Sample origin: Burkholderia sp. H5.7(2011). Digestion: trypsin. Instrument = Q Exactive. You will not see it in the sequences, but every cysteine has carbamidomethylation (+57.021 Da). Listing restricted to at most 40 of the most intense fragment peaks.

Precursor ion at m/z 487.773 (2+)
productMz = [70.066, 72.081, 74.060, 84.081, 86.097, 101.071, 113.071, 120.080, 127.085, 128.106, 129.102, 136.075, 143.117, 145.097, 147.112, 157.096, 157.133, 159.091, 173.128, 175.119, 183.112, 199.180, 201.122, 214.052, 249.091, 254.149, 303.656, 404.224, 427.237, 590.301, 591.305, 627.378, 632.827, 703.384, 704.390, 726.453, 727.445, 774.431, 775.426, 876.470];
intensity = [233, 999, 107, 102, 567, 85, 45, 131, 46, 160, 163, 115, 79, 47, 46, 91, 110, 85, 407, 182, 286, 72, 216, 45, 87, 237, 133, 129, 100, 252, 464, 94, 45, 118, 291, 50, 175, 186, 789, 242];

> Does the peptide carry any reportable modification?
None.

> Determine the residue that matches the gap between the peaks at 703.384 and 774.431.
Gap of 71.047 observed, consistent with residue mass 71.037 for alanine (A).

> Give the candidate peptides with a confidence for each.
VTALWQTR - confident

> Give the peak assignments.
- imm. V, 72.08
- imm. L/I, 86.10
- a2, 173.13
- b2-18, 183.11
- y4, 590.30
- b3-18, 254.15
- b2, 201.12
- y6, 774.43
- y1, 175.12
- y3, 404.22
- y5, 703.38
- imm. T, 74.06
- imm. W, 159.09
- imm. Q, 101.07

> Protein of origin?
Phosphoenolpyruvate carboxylase (ppc, A0AA88Z659, Burkholderia cepacia), residues 262 to 269; number of other genes with the same peptide: 1.

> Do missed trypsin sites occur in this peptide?
Missed cleavages: none.